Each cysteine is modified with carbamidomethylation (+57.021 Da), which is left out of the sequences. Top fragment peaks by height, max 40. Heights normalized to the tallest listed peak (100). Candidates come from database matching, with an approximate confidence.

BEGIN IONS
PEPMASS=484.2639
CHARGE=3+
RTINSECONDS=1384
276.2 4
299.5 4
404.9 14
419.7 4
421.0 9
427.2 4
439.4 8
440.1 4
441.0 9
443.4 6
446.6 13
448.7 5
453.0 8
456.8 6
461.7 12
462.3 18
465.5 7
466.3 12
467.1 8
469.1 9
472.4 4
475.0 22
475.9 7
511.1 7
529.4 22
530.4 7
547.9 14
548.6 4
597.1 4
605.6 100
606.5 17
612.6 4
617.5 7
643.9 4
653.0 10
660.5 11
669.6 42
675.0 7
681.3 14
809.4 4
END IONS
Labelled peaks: y11+++ (446.6); b7++ (461.7); y8++ (466.3); y5+ (529.4); y5+ isotope (530.4); y9++ (547.9); y10++ (605.6); b10++ (617.5); b11++ (653.0); y11-H2O++ (660.5); y11++ (669.6)
Peptide: IKDYMRDPTLAK (0.99)
Modified residues: none; Error: +3.4 ppm; Explained intensity: 53%; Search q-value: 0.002; Protein match: Stress-induced protein sti1, putative (Tb05.26K5.210, Q57ZX0); Residues: 524-535; Species: Trypanosoma brucei; Order not shown by the fragments: M5-D7, P8-L10

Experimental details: Sample source (organism): Trypanosoma brucei. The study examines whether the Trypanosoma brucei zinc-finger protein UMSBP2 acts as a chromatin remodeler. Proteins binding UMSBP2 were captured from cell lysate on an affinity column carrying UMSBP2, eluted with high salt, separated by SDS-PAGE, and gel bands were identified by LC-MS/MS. Sample details: material: cell lysate; treatment: affinity pull-down with TbUMSBP2 bait; extract: high-salt eluate, SDS-PAGE gel band, tryptic digest. The enzyme used for digestion was trypsin. MS2 spectra: CID, acquired on LTQ Orbitrap. Fragment m/z values are accurate only to about 0.5.